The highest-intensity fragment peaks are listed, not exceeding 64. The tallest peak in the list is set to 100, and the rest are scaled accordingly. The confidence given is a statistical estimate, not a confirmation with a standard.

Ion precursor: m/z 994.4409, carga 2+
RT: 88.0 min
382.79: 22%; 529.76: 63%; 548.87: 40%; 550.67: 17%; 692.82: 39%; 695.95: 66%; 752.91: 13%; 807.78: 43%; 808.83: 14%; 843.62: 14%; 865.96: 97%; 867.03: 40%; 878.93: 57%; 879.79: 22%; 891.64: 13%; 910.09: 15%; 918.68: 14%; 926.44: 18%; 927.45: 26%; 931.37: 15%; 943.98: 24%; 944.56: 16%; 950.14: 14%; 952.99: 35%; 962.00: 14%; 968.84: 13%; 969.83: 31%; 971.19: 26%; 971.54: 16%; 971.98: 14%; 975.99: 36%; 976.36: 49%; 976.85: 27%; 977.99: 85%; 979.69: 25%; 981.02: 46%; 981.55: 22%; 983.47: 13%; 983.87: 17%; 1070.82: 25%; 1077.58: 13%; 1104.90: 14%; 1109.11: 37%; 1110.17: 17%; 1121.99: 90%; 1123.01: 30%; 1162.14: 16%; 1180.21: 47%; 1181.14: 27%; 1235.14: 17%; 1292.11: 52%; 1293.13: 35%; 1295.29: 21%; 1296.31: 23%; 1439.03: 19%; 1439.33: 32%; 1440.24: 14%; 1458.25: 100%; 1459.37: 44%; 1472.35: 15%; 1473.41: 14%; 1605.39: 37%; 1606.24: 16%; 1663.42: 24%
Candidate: (tmt)-DGFFGLDQADYFGC(triox)R
Estimated probability: 85%
Next best: -
Mods: a TMT 6/10/11-plex tag on the N-terminus and trioxidation on C14; Chemical formula: C85[13C]4H123N20[15N]O29S; Calculated monoisotopic mass: 1986.8621 Da; Precursor mass error: +2.6 ppm; Explained intensity: 58%; Bonds covered: 10 of 14; Source protein: Laminin subunit alpha-5 (LAMA5, O15230); Residues: 813-827; Taxon: Homo sapiens
Peaks accounted for: 382.79 is y3; 529.76 is y4; 692.82 is y5; 878.93 is y7; 1121.99 is y9; 1235.14 is y10; 1292.11 is y11; 1439.33 is y12; 548.87 is b3; 695.95 is b4; 752.91 is b5; 865.96 is b6; 981.02 is b7; 1109.11 is b8; 1180.21 is b9; 1295.29 is b10; 1458.25 is b11; 1605.39 is b12; 1104.90 is y9-NH3; 1162.14 is b9-H2O; 867.03 is b6 M+1; 879.79 is y7 M+1; 1110.17 is b8 M+1; 1123.01 is y9 M+1; 1181.14 is b9 M+1; 1293.13 is y11 M+1; 1459.37 is b11 M+1; 1606.24 is b12 M+1

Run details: This one is from Homo sapiens. Lens capsule and aqueous humor from cataract surgery patients with exfoliation syndrome or exfoliation glaucoma were compared with cataract controls using TMT proteomics. The aim was to define the composition of exfoliation material and find biomarkers. Sample conditions: material: lens capsule; fraction: 23% acetonitrile elution step. Peptides were generated by digestion with trypsin. The peptide ions were fragmented by CID; the mass spectrometer was Orbitrap Fusion. Low-resolution MS/MS; allow 0.5 m/z on fragment masses.